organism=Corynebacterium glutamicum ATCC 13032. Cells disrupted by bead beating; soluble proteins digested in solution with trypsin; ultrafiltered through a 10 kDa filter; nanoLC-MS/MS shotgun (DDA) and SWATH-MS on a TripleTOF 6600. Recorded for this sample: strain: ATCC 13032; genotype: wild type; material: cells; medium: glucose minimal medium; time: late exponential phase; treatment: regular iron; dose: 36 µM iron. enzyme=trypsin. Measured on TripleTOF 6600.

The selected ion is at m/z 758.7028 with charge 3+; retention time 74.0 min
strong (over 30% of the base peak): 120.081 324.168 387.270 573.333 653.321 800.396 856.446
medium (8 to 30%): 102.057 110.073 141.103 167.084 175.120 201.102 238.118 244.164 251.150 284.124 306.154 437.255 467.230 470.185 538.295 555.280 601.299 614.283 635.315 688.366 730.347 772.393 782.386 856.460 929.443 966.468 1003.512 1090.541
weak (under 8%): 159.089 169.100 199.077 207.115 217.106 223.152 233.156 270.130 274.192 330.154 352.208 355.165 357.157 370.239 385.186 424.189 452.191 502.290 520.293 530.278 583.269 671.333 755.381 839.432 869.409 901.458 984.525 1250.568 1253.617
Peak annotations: y(1) (175.120) | y(2) (274.192) | y(3) (387.270) | y(4) (502.290) | y(5) (573.333) | y(6) (688.366) | y(8) (856.446) | y(9) (1003.512) | y(10) (1090.541) | b(3) (324.168) | b(4) (437.255) | b(5) (538.295) | b(6) (653.321) | b(7) (800.396) | y(3)-NH3 (370.239) | y(6)-NH3 (671.333) | y(8)-NH3 (839.432) | y(11)-H2O 2+ (601.299) | b(2)-H2O (169.100) | b(3)-H2O (306.154) | b(5)-H2O (520.293) | b(6)-H2O (635.315) | b(7)-H2O (782.386) | b(9)-H2O (966.468) | a(7) (772.393) | internal HL (251.150) | internal PAD (284.124) | internal PADAD (470.185) | internal PADADL (583.269) | H immonium (110.073) | F immonium (120.081)
Peptide: SVHLTDFPSAESFPADADLVR
Reliability: high
PTMs: none | Molecular formula: C101H152N26O34 | Error: -4.3 ppm | Bonds covered: 14 of 20 | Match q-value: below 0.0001 | Protein match: Isoleucine--tRNA ligase (ileS, Q8NNP0) | Location: 803-823 | Protein's organism: Corynebacterium glutamicum | Order not fixed by the main ion series: S1-H3, P8-E11, P14-A15